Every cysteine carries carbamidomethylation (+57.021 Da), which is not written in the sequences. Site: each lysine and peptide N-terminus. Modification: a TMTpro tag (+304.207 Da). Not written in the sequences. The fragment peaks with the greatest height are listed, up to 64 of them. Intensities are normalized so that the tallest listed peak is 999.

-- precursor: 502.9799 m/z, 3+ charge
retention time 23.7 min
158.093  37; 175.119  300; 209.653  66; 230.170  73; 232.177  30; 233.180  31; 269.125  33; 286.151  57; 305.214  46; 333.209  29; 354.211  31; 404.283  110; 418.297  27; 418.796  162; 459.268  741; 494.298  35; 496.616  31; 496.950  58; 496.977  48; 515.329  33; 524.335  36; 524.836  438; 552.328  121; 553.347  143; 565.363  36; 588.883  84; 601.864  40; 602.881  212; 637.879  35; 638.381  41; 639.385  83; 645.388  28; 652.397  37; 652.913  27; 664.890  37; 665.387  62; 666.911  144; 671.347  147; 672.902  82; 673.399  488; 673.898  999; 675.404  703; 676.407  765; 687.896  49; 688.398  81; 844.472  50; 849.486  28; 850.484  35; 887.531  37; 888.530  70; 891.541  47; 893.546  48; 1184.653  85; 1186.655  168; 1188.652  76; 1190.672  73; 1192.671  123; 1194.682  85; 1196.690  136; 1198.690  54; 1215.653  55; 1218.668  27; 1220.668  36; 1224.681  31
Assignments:
175.119: y_1 +R
459.268: y_4 +GVQ
671.347: y_6 +PD
552.328: y_7++ +K
404.283: b_1 +V
418.796: b_2++ +K
524.836: b_4++ +PD
553.347: b_5++ +G
602.881: b_6++ +V
666.911: b_7++ +Q
158.093: y_1-NH3
286.151: y_2-NH3
496.977: parent-H2O+++
645.388: internal-KPD
305.214: whole tag
Shortlist: {"VKPDGVQR": "99%"}
Modifications: only the fixed ones
Molecular formula: C54[13C]14H117N15[15N]4O18
Bonds covered: 6 of 7
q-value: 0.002
Observed mass: 1505.918 Da
Peptide ends: one end was not made by the enzyme

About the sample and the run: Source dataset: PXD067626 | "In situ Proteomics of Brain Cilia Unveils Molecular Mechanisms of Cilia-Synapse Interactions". Origin (species): Mus musculus. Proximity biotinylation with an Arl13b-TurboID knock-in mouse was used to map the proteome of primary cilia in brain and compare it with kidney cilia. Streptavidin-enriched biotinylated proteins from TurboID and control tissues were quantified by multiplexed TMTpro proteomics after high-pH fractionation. Sample details: extract: streptavidin-enriched biotinylated proteins; fraction: fraction 10. Digestion: trypsin. Tandem mass spectra were obtained by HCD.